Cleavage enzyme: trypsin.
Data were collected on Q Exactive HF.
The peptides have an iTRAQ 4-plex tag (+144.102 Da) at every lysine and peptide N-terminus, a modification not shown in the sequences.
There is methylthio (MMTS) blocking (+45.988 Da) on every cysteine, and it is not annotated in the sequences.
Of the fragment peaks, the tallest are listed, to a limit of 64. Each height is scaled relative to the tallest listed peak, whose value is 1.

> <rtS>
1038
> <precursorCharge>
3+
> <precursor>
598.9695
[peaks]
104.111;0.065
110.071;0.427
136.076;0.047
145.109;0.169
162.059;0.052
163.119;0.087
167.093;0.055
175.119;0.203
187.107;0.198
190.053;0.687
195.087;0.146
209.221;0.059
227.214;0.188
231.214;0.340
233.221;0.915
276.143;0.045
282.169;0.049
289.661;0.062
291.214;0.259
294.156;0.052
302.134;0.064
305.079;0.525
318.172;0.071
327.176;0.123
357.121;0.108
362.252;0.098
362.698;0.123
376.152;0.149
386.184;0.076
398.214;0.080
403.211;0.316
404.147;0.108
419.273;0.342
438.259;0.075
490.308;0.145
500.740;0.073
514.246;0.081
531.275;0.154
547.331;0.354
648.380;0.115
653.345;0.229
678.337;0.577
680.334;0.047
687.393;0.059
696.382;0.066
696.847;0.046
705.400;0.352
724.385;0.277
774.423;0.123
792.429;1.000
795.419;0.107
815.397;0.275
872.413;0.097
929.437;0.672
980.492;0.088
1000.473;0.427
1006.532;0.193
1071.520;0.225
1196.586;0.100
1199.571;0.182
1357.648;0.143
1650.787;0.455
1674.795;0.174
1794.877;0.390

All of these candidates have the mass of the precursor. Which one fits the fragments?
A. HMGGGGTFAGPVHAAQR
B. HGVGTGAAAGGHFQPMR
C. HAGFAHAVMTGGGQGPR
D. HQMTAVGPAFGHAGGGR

B, namely HGVGTGAAAGGHFQPMR.

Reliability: 0.99
Marked peaks:
110.07,H immonium
145.11,intact tag
175.12,y1
282.17,b1
289.66,b5-18(2+)
318.17,b6-18(2+)
327.18,b6(2+)
362.70,b7(2+)
386.18,y3-17
398.21,b8(2+)
403.21,y3
438.26,b3
500.74,y9(2+)
514.25,y4-17
531.28,y4
653.35,b6
678.34,y5
696.85,b14(2+)
724.39,b7
795.42,b8
815.40,y6
872.41,y7
929.44,y8
980.49,b11
1000.47,y9
1071.52,y10
1199.57,y12
1357.65,y14